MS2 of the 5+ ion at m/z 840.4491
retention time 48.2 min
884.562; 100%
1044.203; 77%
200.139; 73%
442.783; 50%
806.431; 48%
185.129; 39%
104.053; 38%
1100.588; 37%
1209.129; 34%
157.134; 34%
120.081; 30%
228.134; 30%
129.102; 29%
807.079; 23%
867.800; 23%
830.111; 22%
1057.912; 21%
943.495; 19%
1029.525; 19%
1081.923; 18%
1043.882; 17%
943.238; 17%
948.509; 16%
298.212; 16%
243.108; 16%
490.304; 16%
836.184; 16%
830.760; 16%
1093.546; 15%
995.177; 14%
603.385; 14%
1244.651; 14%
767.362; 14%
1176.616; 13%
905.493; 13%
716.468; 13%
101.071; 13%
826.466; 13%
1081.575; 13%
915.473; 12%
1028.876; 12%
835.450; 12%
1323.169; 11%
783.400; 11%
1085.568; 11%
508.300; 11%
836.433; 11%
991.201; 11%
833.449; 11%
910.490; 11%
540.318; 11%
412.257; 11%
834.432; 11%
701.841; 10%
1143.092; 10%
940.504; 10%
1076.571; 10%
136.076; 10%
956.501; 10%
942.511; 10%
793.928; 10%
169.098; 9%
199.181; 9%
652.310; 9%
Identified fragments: y5 (490.304); y6 +L (603.385); y7 +L (716.468); y9 +PA (884.562); y9(2+) (442.783); y10(2+) +M (508.300); y23(2+) (1209.129); y23(3+) (806.431); y24(2+) +A (1244.651); y24(3+) (830.111); y25(3+) +L (867.800); y26(3+) +L (905.493); y28(3+) +EQ (991.201); y29(3+) +L (1028.876); y30(3+) +S (1057.912); y31(3+) +A (1081.575); y32(3+) +G (1100.588); y34(3+) +DL (1176.616); b2 +AL (185.129); b3 +L (298.212); b4 +N (412.257); b5 +Q (540.318); b9 (956.501); y1-18 (129.102); y2-18 (200.139); a2 (157.134); int. AP (169.098); int. LN (228.134); int. NQ (243.108); imm(Q) (101.071); imm(M) (104.053); imm(F) (120.081)
Proposed peptide: ALLNQMDLGASLEQLLAPGKANSFRDSENVMPALLGKSAK
Probability: 0.90
Modifications: none
Molecular formula: C182H305N51O58S2
Matched intensity: 63%
Protein's organism: Akkermansia muciniphila
Neutral mass: 4197.209 Da
Order taken from the database: A1-L2, D7-L8, E13-Q14, P18-V30, P32-A33, G36-K40

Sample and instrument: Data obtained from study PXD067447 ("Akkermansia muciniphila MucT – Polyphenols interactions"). The sample was prepared from Akkermansia muciniphila ATCC BAA-835. The sample: strain: MucT (ATCC BAA-835); material: cells; medium: basal medium; treatment: vehicle control; time: 12 h. Proteins were digested with trypsin. MS/MS on Orbitrap Exploris 480, fragmentation by HCD.